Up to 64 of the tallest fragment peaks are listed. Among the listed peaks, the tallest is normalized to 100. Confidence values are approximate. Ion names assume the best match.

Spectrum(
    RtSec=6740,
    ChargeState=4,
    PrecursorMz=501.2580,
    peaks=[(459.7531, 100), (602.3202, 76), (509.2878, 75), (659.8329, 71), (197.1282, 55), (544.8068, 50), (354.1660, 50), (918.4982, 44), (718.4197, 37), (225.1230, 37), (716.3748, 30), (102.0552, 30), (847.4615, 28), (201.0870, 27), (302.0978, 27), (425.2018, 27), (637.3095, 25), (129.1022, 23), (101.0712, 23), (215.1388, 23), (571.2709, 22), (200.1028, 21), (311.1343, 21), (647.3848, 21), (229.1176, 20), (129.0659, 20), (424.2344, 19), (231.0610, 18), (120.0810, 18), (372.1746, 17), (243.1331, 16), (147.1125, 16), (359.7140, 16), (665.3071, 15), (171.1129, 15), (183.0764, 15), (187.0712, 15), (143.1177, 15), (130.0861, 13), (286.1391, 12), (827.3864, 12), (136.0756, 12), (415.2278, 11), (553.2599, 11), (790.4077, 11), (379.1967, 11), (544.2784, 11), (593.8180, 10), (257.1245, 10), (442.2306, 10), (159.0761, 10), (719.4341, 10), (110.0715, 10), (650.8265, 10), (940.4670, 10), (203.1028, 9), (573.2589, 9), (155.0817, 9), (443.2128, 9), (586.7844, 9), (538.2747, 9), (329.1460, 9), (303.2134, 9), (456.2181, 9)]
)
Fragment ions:
y(1): 147.11
y(2): 303.21
y(5): 647.38
y(6): 718.42
y(6)(2+): 359.71
y(7): 847.46
y(7)(2+): 424.23
y(8): 918.50
y(8)(2+): 459.75
y(9)(2+): 509.29
y(10)(2+): 544.81
y(11)(2+): 602.32
y(12)(2+): 659.83
y(13)(2+): 716.37
y(15)(3+): 544.28
b(2): 243.13
b(3): 372.17
b(4): 443.21
b(5): 571.27
y(1)-H2O: 129.10
y(1)-NH3: 130.09
y(3)-NH3: 415.23
y(12)-H2O(2+): 650.83
b(2)-H2O: 225.12
b(3)-H2O: 354.17
b(4)-H2O: 425.20
b(5)-H2O: 553.26
a(1): 102.06
a(2): 215.14
internal AV-CO: 143.12
internal AS: 159.08
internal AV: 171.11
internal EA-H2O: 183.08
internal DA: 187.07
internal AQ: 200.10
internal EA: 201.09
internal LD: 229.12
internal DD: 231.06
internal DAV: 286.14
internal DDA: 302.10
internal EAQ-H2O: 311.13
internal EAQ: 329.15
internal LEAQ: 442.23
imm. Q: 101.07
Putative peptide: ELEAQLDDAVAEASKERK (near certain, 99%)
PTMs: none; Intensity explained: 80%; Protein's organism: Homo sapiens; Neutral mass: 2001.003 Da

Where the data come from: Taxonomy: Homo sapiens. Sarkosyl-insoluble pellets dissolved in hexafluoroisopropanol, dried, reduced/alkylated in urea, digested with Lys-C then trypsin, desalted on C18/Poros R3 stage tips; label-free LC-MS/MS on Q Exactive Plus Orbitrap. The sample: material: brain; extract: sarkosyl-insoluble fraction; clinical group: Parkinson's disease; method: label-free LC-MS/MS, Q Exactive Plus. Proteins were digested with trypsin. How were the ions fragmented? By HCD.